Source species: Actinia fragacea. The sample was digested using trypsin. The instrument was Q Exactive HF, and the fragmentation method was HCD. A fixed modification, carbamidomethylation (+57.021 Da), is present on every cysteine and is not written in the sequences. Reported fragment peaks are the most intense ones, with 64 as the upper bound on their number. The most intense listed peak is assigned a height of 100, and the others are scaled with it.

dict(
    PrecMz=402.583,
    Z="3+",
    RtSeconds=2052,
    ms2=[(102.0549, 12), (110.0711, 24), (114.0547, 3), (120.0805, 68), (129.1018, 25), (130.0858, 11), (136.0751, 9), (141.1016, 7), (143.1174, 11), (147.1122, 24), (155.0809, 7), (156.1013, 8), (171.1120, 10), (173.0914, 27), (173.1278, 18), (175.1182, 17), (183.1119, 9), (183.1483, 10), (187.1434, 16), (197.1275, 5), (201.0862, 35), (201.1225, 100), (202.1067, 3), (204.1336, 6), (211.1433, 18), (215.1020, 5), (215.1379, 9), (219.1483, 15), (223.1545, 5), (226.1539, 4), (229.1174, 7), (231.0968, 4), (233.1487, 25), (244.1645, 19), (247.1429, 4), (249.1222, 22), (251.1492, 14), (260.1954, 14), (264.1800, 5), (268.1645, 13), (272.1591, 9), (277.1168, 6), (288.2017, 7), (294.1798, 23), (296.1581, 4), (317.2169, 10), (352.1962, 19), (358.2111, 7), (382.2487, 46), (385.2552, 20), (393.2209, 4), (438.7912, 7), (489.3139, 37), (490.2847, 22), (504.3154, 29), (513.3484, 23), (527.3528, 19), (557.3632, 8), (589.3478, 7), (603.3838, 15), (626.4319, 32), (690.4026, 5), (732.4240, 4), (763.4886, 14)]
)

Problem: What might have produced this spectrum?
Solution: DITLHLKPLR - 99%

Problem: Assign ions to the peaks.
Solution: y1 = 175.1182; y2 = 288.2017; y3 = 385.2552; y4 = 513.3484; y5 = 626.4319; y6 = 763.4886; y6(2+) = 382.2487; y7(2+) = 438.7912; y8(2+) = 489.3139; b2 = 229.1174; a2 = 201.1225; internal TLH = 352.1962; H immonium = 110.0711

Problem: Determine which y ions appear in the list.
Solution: y1, y2, y3, y4, y5, y6, y7 and y8.

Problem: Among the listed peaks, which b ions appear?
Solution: b2.

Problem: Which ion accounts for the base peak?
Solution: That peak, m/z 201.1225, is a2: the first 2 residues (DI), charge 1+, minus CO.